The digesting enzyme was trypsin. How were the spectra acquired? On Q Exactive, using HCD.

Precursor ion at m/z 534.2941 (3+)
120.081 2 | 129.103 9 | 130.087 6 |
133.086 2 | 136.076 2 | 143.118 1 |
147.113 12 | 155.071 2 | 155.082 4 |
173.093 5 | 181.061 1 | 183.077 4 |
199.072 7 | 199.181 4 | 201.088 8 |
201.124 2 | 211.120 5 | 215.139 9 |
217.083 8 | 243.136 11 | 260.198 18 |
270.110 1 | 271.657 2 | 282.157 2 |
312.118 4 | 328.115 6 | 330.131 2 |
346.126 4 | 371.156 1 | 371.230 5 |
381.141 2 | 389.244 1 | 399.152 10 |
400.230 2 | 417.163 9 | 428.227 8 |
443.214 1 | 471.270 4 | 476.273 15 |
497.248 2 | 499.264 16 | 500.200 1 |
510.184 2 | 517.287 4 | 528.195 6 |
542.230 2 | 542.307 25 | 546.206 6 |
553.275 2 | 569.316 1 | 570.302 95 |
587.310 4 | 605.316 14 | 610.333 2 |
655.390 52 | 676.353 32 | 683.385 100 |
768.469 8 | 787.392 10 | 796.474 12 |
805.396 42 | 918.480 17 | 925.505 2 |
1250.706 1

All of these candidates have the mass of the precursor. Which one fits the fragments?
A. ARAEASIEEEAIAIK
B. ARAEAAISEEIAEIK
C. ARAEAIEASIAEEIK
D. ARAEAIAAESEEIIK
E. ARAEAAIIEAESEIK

E, peptide ARAEAAIIEAESEIK. Match counts for b and y ions: 5 for A, 9 for B, 6 for C, 7 for D and 14 for E.

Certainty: 0.99
Assigned peaks: y1-H2O 129.103, y1-NH3 130.087, y1 147.113, int(AE-CO) 173.093, int(AE-H2O) 183.077, int(ES-H2O) 199.072, int(AE) 201.088, b2-NH3 211.120, int(IE-CO) 215.139, int(ES) 217.083, int(IE) 243.136, y2 260.198, b3-NH3 282.157, int(EAE-H2O) 312.118, int(ESE-H2O) 328.115, int(EAE) 330.131, int(ESE) 346.126, y3-H2O 371.230, y3 389.244, a4 400.230, int(EAES) 417.163, b4 428.227, int(IEAE) 443.214, a5 471.270, y4 476.273, b5 499.264, a6 542.307, b6-NH3 553.275, b6 570.302, y5 605.316, a7 655.390, y6 676.353, b7 683.385, y7-H2O 787.392, b8 796.474, y7 805.396, y8 918.480, b9 925.505